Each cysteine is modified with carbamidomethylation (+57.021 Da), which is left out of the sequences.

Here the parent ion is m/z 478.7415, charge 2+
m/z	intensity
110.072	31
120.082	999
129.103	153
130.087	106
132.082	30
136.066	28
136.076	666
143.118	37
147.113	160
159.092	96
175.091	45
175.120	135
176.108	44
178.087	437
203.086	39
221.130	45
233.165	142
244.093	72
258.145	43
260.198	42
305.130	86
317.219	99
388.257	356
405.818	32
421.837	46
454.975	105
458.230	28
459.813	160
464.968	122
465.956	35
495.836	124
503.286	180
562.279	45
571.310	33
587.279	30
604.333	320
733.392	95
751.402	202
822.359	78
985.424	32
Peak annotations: 147.11: y1 +K, 260.20: y2 +L, 317.22: y3 +G, 388.26: y4 +A, 503.29: y5 +D, 604.33: y6 +T, 751.40: y7 +F, 129.10: y1-H2O, 130.09: y1-NH3, 733.39: y7-H2O, 178.09: a1, 244.09: internal DAG, 120.08: immonium F, 136.08: immonium Y
Ranked matches:
* [Acetyl]-YFTDAGLK (99%)
Explained intensity: 70%
Backbone bonds with an ion: 7 of 7
Taxon: Homo sapiens
Order not shown by the fragments: none

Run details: The biological source of the sample is Homo sapiens. Enzymatic digestion was performed using trypsin. Precursor fragmentation: HCD.